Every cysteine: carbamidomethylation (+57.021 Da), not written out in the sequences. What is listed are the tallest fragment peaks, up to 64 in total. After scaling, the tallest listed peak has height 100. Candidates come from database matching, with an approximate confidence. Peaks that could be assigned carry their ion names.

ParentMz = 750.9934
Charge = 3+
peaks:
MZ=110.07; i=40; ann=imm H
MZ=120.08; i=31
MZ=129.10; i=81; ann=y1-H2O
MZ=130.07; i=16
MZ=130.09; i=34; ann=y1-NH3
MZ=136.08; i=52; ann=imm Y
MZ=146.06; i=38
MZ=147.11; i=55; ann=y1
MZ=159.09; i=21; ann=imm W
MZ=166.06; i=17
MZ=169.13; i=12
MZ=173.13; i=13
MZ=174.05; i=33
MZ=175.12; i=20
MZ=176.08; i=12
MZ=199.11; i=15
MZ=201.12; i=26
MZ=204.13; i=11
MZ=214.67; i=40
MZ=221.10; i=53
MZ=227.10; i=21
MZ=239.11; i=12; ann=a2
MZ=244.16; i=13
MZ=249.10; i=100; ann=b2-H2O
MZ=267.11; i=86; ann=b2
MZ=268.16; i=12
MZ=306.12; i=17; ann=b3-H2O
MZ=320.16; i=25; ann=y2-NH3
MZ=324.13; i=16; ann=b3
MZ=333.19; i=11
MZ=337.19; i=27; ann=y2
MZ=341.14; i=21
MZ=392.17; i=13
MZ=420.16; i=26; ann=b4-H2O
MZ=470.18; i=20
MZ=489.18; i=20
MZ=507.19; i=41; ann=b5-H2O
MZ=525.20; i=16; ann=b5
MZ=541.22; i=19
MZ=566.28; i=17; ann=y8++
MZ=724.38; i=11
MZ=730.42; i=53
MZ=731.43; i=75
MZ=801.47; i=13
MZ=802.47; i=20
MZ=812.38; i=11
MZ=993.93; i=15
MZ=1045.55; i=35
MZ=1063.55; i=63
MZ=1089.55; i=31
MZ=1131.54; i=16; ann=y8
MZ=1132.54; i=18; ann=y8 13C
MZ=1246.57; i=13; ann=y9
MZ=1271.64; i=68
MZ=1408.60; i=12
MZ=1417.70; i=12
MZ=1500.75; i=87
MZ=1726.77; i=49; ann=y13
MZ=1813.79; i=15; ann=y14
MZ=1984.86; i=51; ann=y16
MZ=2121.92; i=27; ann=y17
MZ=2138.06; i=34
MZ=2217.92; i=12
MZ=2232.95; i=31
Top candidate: EHGNSPGYYDGRYWTMW(+3.99)K
How sure: highly likely, 85%
Runners-up: none of these - less likely, 15%
PTMs: oxidation to kynurenine on W17 | Chemical formula: C102H135N27O30S | Explained intensity: 44% | Bonds covered: 9 of 17 | Protein: Ribulose bisphosphate carboxylase small subunit, chloroplastic (LOC100845819, I1I3X4) | Observed mass: 2249.958 Da | Order not shown by the fragments: P6-Y9, G11-M16

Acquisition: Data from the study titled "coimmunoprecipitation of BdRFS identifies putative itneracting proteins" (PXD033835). Sampled organism(s): Brachypodium distachyon. Experimental condition: material: leaf; health: healthy; extract: co-immunoprecipitation eluate, in-gel trypsin digest. The proteins were cleaved with trypsin. Mass spectrometer used: Q Exactive HF. Fragments with a clear isotope pattern were recalculated as singly charged ions.